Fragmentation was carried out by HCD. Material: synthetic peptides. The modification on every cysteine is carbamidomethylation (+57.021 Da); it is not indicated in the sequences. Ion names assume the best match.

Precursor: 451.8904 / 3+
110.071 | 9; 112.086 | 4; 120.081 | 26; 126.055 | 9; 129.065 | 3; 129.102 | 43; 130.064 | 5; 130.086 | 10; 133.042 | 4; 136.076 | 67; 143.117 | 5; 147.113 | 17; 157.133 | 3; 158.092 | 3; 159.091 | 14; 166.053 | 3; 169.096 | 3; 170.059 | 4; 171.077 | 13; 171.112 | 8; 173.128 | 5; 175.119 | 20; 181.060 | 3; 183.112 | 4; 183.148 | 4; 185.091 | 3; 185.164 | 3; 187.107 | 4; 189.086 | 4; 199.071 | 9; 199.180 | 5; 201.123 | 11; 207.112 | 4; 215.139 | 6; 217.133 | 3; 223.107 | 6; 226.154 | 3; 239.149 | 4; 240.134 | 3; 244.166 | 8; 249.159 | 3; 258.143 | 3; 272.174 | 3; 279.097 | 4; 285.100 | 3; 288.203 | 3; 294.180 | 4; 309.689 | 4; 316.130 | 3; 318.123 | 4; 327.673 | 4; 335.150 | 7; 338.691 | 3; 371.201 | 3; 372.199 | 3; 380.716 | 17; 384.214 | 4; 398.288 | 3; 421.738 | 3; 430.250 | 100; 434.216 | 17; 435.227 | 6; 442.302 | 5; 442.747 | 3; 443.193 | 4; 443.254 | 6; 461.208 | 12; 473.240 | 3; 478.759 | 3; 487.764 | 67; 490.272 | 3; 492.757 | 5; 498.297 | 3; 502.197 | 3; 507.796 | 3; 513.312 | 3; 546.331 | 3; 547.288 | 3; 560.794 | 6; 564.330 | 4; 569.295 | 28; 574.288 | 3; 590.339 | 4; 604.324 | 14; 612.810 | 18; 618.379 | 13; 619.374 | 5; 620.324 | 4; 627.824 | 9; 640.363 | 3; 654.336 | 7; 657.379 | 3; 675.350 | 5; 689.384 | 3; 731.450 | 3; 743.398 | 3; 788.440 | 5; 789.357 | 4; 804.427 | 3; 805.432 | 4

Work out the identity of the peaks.
- immonium R-NH3, 112.086
- immonium C(cam), 133.042
- immonium Y, 136.076
- int. GI-CO, 143.117
- y1-NH3, 158.092
- int. GI, 171.112
- y1, 175.119
- a2, 189.086
- b2-H2O, 199.071
- int. YD, 279.097
- y2-NH3, 318.123
- y2, 335.150
- int. DVR, 371.201
- y6-NH3^2, 372.199
- y6^2, 380.716
- y7-NH3^2, 421.738
- y7^2, 430.250
- y3, 434.216
- y8-H2O^2, 478.759
- y8^2, 487.764
- y9^2, 569.295
- y5, 604.324
- y10^2, 612.810
- y6-NH3, 743.398
- b7-H2O, 789.357

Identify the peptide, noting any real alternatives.
ESYDVRGIVCR - confident, 99%

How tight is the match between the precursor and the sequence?
By calculation the m/z is 451.8908, which means an error of -1.0 ppm.